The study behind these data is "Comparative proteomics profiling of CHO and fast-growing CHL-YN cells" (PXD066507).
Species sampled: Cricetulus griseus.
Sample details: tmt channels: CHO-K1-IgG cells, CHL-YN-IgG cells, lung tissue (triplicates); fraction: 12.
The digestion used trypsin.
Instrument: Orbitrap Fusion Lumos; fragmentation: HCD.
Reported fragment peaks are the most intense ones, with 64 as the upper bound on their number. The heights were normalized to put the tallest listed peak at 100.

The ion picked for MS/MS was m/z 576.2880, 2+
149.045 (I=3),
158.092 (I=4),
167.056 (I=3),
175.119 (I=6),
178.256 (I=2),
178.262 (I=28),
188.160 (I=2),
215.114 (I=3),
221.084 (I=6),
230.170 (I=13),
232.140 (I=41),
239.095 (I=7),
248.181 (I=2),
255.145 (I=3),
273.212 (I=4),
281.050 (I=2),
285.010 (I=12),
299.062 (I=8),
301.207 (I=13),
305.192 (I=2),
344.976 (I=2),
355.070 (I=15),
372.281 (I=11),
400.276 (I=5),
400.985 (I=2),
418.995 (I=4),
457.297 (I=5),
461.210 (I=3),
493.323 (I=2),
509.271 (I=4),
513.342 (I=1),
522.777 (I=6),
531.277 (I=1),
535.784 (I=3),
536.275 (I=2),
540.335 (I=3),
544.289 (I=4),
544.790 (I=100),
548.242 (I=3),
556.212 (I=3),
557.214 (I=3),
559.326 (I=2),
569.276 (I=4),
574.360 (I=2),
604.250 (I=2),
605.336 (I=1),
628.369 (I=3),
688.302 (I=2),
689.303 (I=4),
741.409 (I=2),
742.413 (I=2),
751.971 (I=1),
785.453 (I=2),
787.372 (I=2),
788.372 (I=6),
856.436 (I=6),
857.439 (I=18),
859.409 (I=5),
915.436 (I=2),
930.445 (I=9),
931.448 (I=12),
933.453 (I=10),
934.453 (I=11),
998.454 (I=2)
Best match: [+229.1629]-AVGM[+15.9949]SNDGR
ID confidence: near certain, 99%
Mods: a TMT 6/10/11-plex tag on the N-terminus and oxidation on M4
Elemental formula: C42[13C]4H79N14[15N]O17S
Calculated monoisotopic mass: 1150.5604 Da
Precursor mass error: +0.9 ppm
Share of listed intensity explained: 28%
Bonds covered: 7 of 8
Protein match: non-specific serine/threonine protein kinase (Wnk1, A0A9J7JQZ1)
Order not fixed by the main ion series: N6-D7
Identified fragments: y1-NH3 = 158.09; y1 = 175.12; y2-NH3 = 215.11; cleaved tag = 230.17; y2 = 232.14; a1 = 273.21; b1 = 301.21; a2 = 372.28; b2 = 400.28; b3 = 457.30; y4 = 461.21; b4-CH4SO = 540.34; parent-CH4SO(2+) = 544.29; y5 = 548.24; y7-CH4SO = 688.30; b6-CH4SO = 741.41; y8-CH4SO = 787.37; b7-CH4SO = 856.44